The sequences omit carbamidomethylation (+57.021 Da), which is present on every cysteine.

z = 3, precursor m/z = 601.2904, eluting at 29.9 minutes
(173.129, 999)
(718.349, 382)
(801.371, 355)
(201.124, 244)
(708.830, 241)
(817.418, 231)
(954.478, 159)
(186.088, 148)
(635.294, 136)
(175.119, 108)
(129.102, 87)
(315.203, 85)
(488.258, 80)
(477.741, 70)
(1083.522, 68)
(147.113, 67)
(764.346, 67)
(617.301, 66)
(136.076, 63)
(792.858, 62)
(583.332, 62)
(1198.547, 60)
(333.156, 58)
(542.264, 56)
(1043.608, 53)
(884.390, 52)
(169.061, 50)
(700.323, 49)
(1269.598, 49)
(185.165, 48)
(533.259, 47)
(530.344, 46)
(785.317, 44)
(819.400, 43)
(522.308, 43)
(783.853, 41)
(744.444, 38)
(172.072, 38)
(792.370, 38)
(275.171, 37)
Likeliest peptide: SLGQFADEHVTENQAR
Certainty: 99%
Close rivals: n/a
PTMs: none
Elemental formula: C75H116N24O28
Theoretical neutral mass: 1800.8391 Da
Precursor mass error: +5.7 ppm
Bond coverage: 11 of 15
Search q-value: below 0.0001
Measured neutral mass: 1800.849 Da
What each peak is:
a2: 173.129
y1: 175.119
internal GQ: 186.088
b2: 201.124
internal GQF: 333.156
y8++: 477.741
y4: 488.258
y9-H2O++: 533.259
y9++: 542.264
y5: 617.301
y11++: 635.294
y12-NH3++: 700.323
y12++: 708.830
y6: 718.349
y13-NH3++: 764.346
y14-H2O++: 792.370
y14-NH3++: 792.858
y14++: 801.371
y7: 817.418
y8: 954.478
y9: 1083.522
y10: 1198.547

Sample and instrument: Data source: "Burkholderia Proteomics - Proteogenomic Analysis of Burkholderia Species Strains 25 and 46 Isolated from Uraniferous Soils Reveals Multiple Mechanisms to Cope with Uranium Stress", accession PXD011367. Derived from Burkholderia sp. H5.7(2011). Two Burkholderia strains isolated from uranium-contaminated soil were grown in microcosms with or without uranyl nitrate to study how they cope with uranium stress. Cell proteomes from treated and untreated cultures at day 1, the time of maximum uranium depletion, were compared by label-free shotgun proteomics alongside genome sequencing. Experimental condition: strain: SRS-46; genome: SAMN08567954; material: cells; treatment: untreated (no uranium); dose: 0 µM uranium; time: 1 day; medium: 4 M medium with 0.04% yeast extract. Protease used: trypsin. The spectra were recorded on Q Exactive.